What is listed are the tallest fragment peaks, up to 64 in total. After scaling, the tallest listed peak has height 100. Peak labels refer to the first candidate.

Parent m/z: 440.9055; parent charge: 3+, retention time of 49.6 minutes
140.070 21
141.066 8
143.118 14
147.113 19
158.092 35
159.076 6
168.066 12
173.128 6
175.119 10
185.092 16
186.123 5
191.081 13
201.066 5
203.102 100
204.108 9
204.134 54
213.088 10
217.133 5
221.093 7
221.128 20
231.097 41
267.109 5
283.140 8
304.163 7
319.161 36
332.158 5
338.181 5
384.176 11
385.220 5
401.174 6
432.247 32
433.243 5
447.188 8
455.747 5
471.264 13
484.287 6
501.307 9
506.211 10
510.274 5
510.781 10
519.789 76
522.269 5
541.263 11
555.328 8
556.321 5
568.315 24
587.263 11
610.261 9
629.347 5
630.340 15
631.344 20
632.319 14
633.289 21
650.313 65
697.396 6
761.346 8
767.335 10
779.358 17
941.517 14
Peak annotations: 147.113 (y1 +K) | 385.220 (y3 +TH) | 484.287 (y4 +V) | 555.328 (y5 +A) | 697.396 (y7 +AA) | 941.517 (y9 +PF) | 471.264 (y9++) | 519.789 (y10++ +P) | 568.315 (y11++ +P) | 283.140 (b3 +NAP) | 510.781 (y10-H2O++) | 158.092 (a2) | 338.181 (VTH internal) | 510.274 (PPPFA internal)
Best match: NAPPPFAAAVTHK (secure, 99%)
Mods: none
Share of listed intensity explained: 25%
Backbone bonds with an ion: 8 of 12
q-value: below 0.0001
Stretches of unproven order: N1-A2, P5-F6, T11-H12

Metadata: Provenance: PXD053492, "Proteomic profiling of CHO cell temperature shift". Sample origin: Cricetulus griseus. Conditions of this sample: strain: CHO-K1 (monoclonal antibody producing); material: cells; medium: SFM-II; treatment: 37 °C (no shift). The digestion used trypsin. Setup: Orbitrap Eclipse, HCD.